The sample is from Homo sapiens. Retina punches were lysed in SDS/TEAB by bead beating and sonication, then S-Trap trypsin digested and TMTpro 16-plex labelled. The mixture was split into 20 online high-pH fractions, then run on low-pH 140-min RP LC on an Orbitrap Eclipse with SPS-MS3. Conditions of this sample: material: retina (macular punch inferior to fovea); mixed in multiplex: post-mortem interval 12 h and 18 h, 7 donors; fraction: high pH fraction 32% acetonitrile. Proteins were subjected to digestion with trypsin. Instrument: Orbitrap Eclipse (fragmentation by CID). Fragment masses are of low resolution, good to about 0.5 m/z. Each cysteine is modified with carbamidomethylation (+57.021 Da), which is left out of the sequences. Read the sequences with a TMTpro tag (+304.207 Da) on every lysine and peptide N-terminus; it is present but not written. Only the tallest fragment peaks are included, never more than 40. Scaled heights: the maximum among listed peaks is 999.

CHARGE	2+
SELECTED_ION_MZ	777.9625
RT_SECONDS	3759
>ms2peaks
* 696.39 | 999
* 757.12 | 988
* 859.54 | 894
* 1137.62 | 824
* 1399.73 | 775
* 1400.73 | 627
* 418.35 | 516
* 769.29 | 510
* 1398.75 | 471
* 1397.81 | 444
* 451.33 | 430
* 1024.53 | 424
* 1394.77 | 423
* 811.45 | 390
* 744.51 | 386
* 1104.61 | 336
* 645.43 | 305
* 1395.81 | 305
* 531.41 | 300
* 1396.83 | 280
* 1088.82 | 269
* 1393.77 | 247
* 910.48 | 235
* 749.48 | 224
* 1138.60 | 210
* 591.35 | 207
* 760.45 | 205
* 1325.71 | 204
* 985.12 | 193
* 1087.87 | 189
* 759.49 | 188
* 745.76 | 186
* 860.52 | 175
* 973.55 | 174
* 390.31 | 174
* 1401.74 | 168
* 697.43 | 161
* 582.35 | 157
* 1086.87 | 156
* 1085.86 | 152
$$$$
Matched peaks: 390.31: a1, 418.35: b1, 451.33: y1, 531.41: b2, 582.35: y2, 645.43: b3, 696.39: y3, 697.43: y3 M+1, 744.51: b4, 769.29: p-H2O^2, 811.45: y4, 859.54: b5, 860.52: b5 M+1, 910.48: y5, 973.55: b6, 1024.53: y6, 1104.61: b7, 1137.62: y7, 1138.60: y7 M+1
Top candidate: ILNVDNMK, probability 0.99
PTMs: only the fixed ones
Chemical formula: C56[13C]14H121N13[15N]4O19S
Precursor error: +0.5 ppm
Backbone bonds with an ion: 7 of 7
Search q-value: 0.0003
Protein match: TBC1 domain family member 15 (TBC1D15, Q8TC07)
Stretches of unproven order: none